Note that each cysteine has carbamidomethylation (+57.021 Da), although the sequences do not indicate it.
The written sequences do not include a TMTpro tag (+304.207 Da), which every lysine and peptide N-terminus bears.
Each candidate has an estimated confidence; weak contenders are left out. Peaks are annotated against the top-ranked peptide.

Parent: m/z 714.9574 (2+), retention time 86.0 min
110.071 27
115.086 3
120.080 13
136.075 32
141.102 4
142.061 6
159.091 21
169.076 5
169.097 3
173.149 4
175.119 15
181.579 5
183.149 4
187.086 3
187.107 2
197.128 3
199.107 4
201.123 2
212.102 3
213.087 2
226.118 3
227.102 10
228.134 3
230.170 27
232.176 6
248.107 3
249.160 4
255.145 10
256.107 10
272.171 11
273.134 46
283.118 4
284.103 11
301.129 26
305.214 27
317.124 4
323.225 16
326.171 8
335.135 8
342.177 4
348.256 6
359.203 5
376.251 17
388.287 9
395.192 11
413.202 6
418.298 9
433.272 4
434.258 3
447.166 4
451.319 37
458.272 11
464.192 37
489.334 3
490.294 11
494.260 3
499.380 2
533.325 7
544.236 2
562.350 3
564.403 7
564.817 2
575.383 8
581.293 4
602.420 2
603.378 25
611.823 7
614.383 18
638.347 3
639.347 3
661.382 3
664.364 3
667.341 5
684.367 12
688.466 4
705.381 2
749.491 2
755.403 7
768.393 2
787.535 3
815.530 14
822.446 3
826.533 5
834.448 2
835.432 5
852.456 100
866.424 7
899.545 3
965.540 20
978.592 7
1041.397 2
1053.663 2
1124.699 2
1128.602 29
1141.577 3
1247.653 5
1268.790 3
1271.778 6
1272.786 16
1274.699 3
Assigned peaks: 136.075: Y immonium | 305.214: cleaved tag | 348.256: a1 | 376.251: b1 | 433.272: b2 | 451.319: y1 | 490.294: b3 | 575.383: a4 | 603.378: b4 | 614.383: y2 | 787.535: a6 | 815.530: b6 | 826.533: y4 | 978.592: b7 | 1053.663: y7
Best match: AGGLLVYK
How sure: good, 95%
Modifications: only the fixed ones; Formula: C55[13C]14H115N11[15N]4O16; Theoretical neutral mass: 1427.8997 Da; Error: +0.4 ppm; From protein: Alpha-N-acetylglucosaminidase (Naglu, O88325); Protein positions: 592-599; Organism: Mus musculus; Residues whose order the peaks leave open: L5-V6

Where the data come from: The sample under study is from Mus musculus. Conditions of this sample: material: chondrocytes; extract: total protein (unenriched); fraction: 08. Digestion enzyme: trypsin. Instrument = Orbitrap Fusion Lumos.